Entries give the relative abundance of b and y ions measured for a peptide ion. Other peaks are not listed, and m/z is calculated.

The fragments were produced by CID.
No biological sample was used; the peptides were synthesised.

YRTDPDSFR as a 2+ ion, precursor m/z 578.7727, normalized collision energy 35
175.119 2.22 = y1
268.627 0.06 = b4 2+
311.153 0.12 = y5 2+
317.153 0.07 = b5 2+
320.172 2.52 = b2
322.187 0.90 = y2
409.219 46.90 = y3
418.183 0.23 = b7 2+
419.190 0.23 = y7 2+
421.219 0.97 = b3
491.717 0.28 = b8 2+
497.241 0.59 = y8 2+
524.246 0.54 = y4
536.246 100.00 = b4
621.299 96.04 = y5
633.299 0.27 = b5
736.326 1.54 = y6
748.326 36.60 = b6
835.358 2.28 = b7
837.374 6.29 = y7
982.427 3.45 = b8
993.475 0.02 = y8

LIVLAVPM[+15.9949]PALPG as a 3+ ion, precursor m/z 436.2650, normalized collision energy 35
173.092 19.14 = y2
227.175 18.05 = b2
286.176 14.71 = y3
326.244 8.70 = b3
357.213 18.29 = y4
454.266 25.43 = y5
601.301 100.00 = y6
609.433 2.67 = b6
698.354 19.79 = y7
706.486 0.66 = b7
797.423 2.69 = y8
981.544 0.70 = y10

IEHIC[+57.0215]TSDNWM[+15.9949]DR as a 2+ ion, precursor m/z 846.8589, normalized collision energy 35
243.134 0.26 = b2
290.146 0.96 = y2
377.681 0.15 = b6 2+
380.193 29.49 = b3
421.197 0.33 = b7 2+
426.669 0.25 = y6 2+
437.181 2.96 = y3
470.185 0.68 = y7 2+
478.711 0.46 = b8 2+
493.277 16.59 = b4
600.724 0.91 = y9 2+
623.261 5.17 = y4
653.308 11.54 = b5
657.266 2.08 = y10 2+
702.290 0.38 = b11 2+
725.796 100.00 = y11 2+
737.304 28.81 = y5
754.355 8.54 = b6
790.317 4.44 = y12 2+
841.387 0.12 = b7
852.331 0.91 = y6
939.362 19.65 = y7
956.414 18.97 = b8
1040.410 24.56 = y8
1070.457 4.09 = b9
1200.441 62.84 = y9
1256.536 3.53 = b10
1313.525 23.07 = y10
1403.572 1.46 = b11
1450.584 1.75 = y11
1518.599 4.57 = b12
1579.626 0.05 = y12

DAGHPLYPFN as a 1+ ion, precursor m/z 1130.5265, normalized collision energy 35
377.182 5.89 = y3
381.152 4.94 = b4
478.204 0.98 = b5
540.245 4.72 = y4
591.289 11.70 = b6
653.329 0.31 = y5
750.382 28.96 = y6
754.352 100.00 = b7
851.405 1.93 = b8
887.441 1.80 = y7
944.462 3.48 = y8
998.473 15.23 = b9
1015.500 7.92 = y9

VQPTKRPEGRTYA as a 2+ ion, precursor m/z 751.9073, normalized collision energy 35
228.134 2.16 = b2
354.166 2.04 = y3
468.767 1.06 = b8 2+
475.246 1.06 = y8 2+
497.277 2.05 = b9 2+
510.267 0.51 = y4
539.294 5.98 = y9 2+
554.330 2.24 = b5
567.289 88.53 = y5
575.328 18.15 = b10 2+
625.852 15.19 = b11 2+
638.344 63.33 = y11 2+
696.331 1.25 = y6
702.373 10.64 = y12 2+
707.383 34.55 = b12 2+
710.431 24.16 = b6
793.384 72.95 = y7
807.484 2.11 = b7
936.526 100.00 = b8
949.485 5.75 = y8
993.548 2.09 = b9
1077.580 0.49 = y9
1178.628 0.45 = y10
1275.680 17.11 = y11

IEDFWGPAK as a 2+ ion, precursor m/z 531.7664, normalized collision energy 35
218.150 0.30 = y2
243.134 26.59 = b2
279.655 0.04 = y5 2+
315.203 4.35 = y3
353.190 0.04 = y6 2+
358.161 8.33 = b3
372.224 16.55 = y4
410.703 0.22 = y7 2+
475.224 0.93 = y8 2+
505.229 4.24 = b4
558.303 13.01 = y5
691.309 7.73 = b5
705.372 11.23 = y6
748.330 2.96 = b6
820.399 100.00 = y7
845.383 0.35 = b7
916.420 3.09 = b8
949.441 13.33 = y8

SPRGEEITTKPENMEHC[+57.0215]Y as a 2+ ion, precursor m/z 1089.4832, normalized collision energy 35
341.193 1.56 = b3
342.112 4.89 = y2
398.215 1.13 = b4
479.171 8.91 = y3
486.243 1.47 = b9 2+
527.257 9.84 = b5
604.247 0.56 = y9 2+
608.213 31.59 = y4
656.300 18.07 = b6
705.295 1.12 = y11 2+
720.360 3.47 = b13 2+
739.254 8.36 = y5
769.384 17.05 = b7
826.358 6.82 = y13 2+
850.401 4.17 = b15 2+
853.297 20.15 = y6
870.432 11.43 = b8
918.931 71.29 = b16 2+
919.390 71.29 = y15 2+
971.479 10.50 = b9
982.339 3.96 = y7
997.441 30.59 = y16 2+
998.946 37.77 = b17 2+
1079.392 65.48 = y8
1099.574 100.00 = b10
1196.627 1.69 = b11
1207.487 20.09 = y9
1308.535 9.78 = y10
1325.670 17.41 = b12
1409.582 17.81 = y11
1439.713 7.31 = b13
1522.667 6.31 = y12
1570.753 9.78 = b14
1651.709 1.42 = y13
1699.796 17.20 = b15
1837.773 6.83 = y15